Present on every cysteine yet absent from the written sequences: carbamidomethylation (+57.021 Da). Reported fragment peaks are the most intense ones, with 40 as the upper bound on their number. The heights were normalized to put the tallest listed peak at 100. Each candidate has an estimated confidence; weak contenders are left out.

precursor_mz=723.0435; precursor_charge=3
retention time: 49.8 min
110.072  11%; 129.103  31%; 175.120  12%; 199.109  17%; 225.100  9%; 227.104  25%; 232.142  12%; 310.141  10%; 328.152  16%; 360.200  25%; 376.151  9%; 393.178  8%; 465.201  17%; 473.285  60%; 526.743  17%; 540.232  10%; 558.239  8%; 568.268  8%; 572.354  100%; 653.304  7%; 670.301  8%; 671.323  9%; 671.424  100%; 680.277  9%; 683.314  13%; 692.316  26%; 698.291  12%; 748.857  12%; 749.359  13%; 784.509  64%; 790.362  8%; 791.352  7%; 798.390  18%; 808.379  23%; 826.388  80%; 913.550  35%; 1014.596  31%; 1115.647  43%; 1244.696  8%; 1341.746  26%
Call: KGTWESHPETTELVVLQGR
Match confidence: near certain, 99%
Modified residues: none
Calculated monoisotopic mass: 2166.1069 Da
Explained intensity: 86%
Bonds covered: 12 of 18
From protein: Guanine nucleotide-binding protein-like 1 (GNL1, P36915)
Position in protein: 527-545
Taxon: Homo sapiens
Order not fixed by the main ion series: K1-H7
Assignments:
m/z 110.072: imm H
m/z 175.120: y1
m/z 199.109: internal-PE-CO
m/z 225.100: internal-SH
m/z 227.104: internal-PE
m/z 232.142: y2
m/z 310.141: internal-PET-H2O
m/z 328.152: internal-PET
m/z 360.200: y3
m/z 473.285: y4
m/z 526.743: b9++
m/z 568.268: b10-H2O++
m/z 572.354: y5
m/z 671.323: b6-H2O
m/z 671.424: y6
m/z 683.314: b12-H2O++
m/z 692.316: b12++
m/z 748.857: b13++
m/z 749.359: b13++ isotope
m/z 784.509: y7
m/z 798.390: b14++
m/z 808.379: b7-H2O
m/z 826.388: b7
m/z 913.550: y8
m/z 1014.596: y9
m/z 1115.647: y10
m/z 1244.696: y11
m/z 1341.746: y12

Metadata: Sample from Homo sapiens. The technique used to fragment the peptides was HCD.